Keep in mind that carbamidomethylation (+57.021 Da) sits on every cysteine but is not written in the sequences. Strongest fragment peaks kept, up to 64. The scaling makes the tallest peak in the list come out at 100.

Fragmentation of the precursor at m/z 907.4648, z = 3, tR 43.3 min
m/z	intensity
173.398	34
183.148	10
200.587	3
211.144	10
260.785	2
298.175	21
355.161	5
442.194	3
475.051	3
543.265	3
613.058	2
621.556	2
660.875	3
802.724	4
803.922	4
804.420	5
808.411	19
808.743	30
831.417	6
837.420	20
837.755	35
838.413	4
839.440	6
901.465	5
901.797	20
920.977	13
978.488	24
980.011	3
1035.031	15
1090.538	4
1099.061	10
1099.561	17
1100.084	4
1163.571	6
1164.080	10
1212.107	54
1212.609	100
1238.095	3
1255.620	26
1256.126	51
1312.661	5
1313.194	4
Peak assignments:
1212.609  y20 2+ M+1
1212.107  y20 2+
1256.126  y21 2+ M+1
837.755  y21 3+ M+1
808.743  y20 3+ M+1
1255.620  y21 2+
978.488  y16 2+
298.175  b3
837.420  y21 3+
901.797  precursor-NH3 3+
808.411  y20 3+
1099.561  y18 2+ M+1
1035.031  y17 2+
920.977  y15 2+
183.148  a2
1164.080  y19 2+ M+1
1099.061  y18 2+
211.144  b2
1163.571  y19 2+
839.440  y14 2+
804.420  y13 2+ M+1
901.465  precursor-H2O 3+
355.161  internal PEQ
803.922  y13 2+
1090.538  y8-NH3
442.194  internal SPEQ
ID: PLSPEQIDYAATDVLYLEELERR
Chance of being right: 0.90
Mods: none
Explained intensity: 86%
From protein: Ribonuclease D (rnd, A0A0D8FRB8)
Protein positions: 181-203
Measured neutral mass: 2719.373 Da
Order taken from the database: P1-L2, A11-R23

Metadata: The sample was taken from Ferrimicrobium acidiphilum DSM 19497. Recorded for this sample: run type: fraction series; strain: DSM 19497; material: cells; fraction: basic reverse phase fraction 09. The protease used was trypsin. Instrument: Orbitrap Fusion (fragmentation by HCD).